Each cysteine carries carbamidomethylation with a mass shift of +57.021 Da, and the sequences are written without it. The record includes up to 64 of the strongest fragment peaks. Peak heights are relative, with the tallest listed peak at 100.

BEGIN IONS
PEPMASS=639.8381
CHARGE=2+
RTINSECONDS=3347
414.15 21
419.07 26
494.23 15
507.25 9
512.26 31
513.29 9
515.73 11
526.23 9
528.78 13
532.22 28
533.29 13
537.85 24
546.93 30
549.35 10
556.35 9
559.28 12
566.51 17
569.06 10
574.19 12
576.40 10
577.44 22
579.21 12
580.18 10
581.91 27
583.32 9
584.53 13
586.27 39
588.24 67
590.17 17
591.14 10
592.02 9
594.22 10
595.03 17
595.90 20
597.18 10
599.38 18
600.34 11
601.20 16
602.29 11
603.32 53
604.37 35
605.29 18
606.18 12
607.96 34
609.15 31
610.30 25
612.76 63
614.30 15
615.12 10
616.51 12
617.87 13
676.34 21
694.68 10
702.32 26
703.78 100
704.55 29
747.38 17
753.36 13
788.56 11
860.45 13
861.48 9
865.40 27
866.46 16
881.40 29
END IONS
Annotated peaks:
414.15 → b4+
419.07 → y3+
532.22 → y4+
559.28 → b5-H2O+
603.32 → y5+
676.34 → b6+
702.32 → y6+
747.38 → b7+
860.45 → b8+
865.40 → y7+
866.46 → y7+ M+1
Best candidate: VSQVYVAIDER
Confidence: firm
Precursor error: +0.1 ppm
Share of listed intensity explained: 20%
Bond coverage: 5 of 10
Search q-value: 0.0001
From protein: 1-phosphatidylinositol 3-phosphate 5-kinase (PIKFYVE, Q9Y2I7)
Organism: Homo sapiens
Order taken from the database: V1-V4, D9-R11

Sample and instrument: The sample is from Homo sapiens. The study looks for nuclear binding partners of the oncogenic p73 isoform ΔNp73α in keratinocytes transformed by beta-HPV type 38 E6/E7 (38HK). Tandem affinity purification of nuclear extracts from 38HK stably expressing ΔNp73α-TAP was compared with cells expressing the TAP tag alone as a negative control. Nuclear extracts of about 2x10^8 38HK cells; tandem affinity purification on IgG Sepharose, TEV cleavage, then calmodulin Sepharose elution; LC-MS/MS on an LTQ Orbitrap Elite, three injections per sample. Digested with trypsin. How were the spectra acquired? On LTQ Orbitrap Elite, using CID. Fragment tolerance: 0.5 m/z.